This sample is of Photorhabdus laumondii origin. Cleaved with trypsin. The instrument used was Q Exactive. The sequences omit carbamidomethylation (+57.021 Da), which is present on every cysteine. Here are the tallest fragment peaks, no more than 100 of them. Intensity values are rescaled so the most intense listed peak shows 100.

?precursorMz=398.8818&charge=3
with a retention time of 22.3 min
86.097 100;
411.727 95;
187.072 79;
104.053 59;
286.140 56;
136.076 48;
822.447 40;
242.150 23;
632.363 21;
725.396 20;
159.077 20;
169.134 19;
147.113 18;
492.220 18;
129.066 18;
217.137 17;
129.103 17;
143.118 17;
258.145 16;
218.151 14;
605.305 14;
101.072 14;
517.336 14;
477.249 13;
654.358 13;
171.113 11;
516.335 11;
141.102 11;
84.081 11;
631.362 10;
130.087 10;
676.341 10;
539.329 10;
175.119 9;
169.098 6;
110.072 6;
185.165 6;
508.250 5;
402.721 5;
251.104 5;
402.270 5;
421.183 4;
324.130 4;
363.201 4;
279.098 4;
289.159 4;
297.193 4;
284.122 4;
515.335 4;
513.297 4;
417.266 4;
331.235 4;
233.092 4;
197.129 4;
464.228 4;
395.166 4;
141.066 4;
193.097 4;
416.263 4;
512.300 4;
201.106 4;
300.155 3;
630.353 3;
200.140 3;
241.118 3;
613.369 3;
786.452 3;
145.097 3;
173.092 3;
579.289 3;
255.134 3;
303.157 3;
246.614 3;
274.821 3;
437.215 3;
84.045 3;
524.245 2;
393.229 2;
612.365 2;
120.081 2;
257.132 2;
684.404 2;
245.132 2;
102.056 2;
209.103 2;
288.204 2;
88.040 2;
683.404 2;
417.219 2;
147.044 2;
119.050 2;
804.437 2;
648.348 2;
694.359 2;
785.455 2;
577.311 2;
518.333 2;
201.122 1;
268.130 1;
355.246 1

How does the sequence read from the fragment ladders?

In neutral form, the 3+ precursor at m/z 398.8818 has a mass of 1193.624 Da.

y-ion ladder, read starting at the C-terminus, from H2O plus a proton (19.018):
y1 147.113: +128.095 = K
y2 218.151: +71.038 = A
y3 331.235: +113.084 = L/I
y4 402.270: +71.035 = A
y5 539.329: +137.059 = H
y6 654.358: +115.029 = D
y7 725.396: +71.038 = A
y8 822.447: +97.051 = P
The whole peptide (MH+) lies 372.18 above the last y ion, matching residues left unassigned

b ladder, read from the N-terminal end, beginning with a proton (1.007):
b? 129.066: +128.059 = a gap (could be Q, or A + G, in either order)
b? 242.150: +113.084 = L/I

Across the two ladders, b 242.150 to the complement of y 822.447: 131.04 = M

These steps get as far as <128.059>LMPADHALAK, leaving the gaps open. Read L as L or I.

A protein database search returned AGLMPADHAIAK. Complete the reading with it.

128.059 = AG (calculated 128.059)
Calculated mass 1193.623 Da; observed 1193.624 Da.

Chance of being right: 99%
Peak labels: imm. K-17 (84.081), imm. L/I (86.097), imm. D (88.040), a2 (101.072), imm. M (104.053), imm. H (110.072), b2 (129.066), y1-18 (129.103), y1-17 (130.087), int. PA-28 (141.102), int. GL-28 (143.118), y1 (147.113), int. AD-28 (159.077), int. PA (169.098), int. GL (171.113), int. AD (187.072), y2-18 (200.140), y2-17 (201.122), int. HA (209.103), int. LM-28 (217.137), y2 (218.151), b3 (242.150), int. LM (245.132), int. PAD (284.122), int. ADH (324.130), y3 (331.235), y7^2+ (363.201), int. HAIA (393.229), int. ADHA (395.166), y4 (402.270), y8-18^2+ (402.721), y8^2+ (411.727), int. PADH (421.183), int. DHAI (437.215), y9^2+ (477.249), int. PADHA (492.220), y5 (539.329), int. PADHAI (605.305), y6 (654.358), y7 (725.396), y8-18 (804.437), y8 (822.447)